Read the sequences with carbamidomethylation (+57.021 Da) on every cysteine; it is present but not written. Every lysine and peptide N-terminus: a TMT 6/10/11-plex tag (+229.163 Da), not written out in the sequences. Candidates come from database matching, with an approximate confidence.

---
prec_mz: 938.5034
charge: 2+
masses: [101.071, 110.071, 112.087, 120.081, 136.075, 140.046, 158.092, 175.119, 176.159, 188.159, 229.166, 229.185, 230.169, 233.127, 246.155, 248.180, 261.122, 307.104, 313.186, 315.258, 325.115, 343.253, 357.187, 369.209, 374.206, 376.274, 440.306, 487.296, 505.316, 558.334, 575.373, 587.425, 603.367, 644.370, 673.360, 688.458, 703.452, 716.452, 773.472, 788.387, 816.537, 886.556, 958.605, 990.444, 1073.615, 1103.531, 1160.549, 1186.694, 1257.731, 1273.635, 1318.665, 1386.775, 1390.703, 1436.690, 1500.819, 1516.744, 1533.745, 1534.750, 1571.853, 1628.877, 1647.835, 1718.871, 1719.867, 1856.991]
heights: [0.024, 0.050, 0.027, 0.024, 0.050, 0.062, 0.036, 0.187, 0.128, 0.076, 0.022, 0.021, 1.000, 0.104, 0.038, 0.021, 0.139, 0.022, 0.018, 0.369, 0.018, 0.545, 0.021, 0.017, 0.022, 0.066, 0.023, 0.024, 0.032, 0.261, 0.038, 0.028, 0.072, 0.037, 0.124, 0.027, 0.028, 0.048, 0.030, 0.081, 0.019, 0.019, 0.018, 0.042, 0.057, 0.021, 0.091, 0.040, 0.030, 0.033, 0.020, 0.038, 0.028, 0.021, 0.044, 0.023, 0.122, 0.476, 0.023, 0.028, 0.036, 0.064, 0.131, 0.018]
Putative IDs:
* LPYIGLSDDDALQAR, probability 99%
Theoretical neutral mass: 1874.9941 Da
Precursor error: -1.0 ppm
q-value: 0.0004
Protein's organism: Nematostella vectensis
Precursor neutral mass: 1874.992 Da
Residues whose order the peaks leave open: S7-D8, L12-Q13
Annotated peaks:
mz,ion
175.119,y1
246.155,y2
487.296,y4
558.334,y5
673.360,y6
788.387,y7
990.444,y9
1103.531,y10
1160.549,y11
1273.635,y12
1436.690,y13
1533.745,y14
343.253,b1
440.306,b2
603.367,b3
716.452,b4
773.472,b5
886.556,b6
1318.665,b10
158.092,y1-NH3
357.187,y3-NH3
315.258,a1
575.373,a3
688.458,a4
233.127,int. PY-CO
261.122,int. PY
313.186,int. ALQ
374.206,int. PYI
101.071,imm Q
112.087,imm R-NH3
136.075,imm Y
230.169,tag ion

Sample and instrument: The sample under study is from Nematostella vectensis. Experimental condition: material: decellularized mesoglea (extracellular matrix). Enzyme: trypsin. Data were collected on Q Exactive.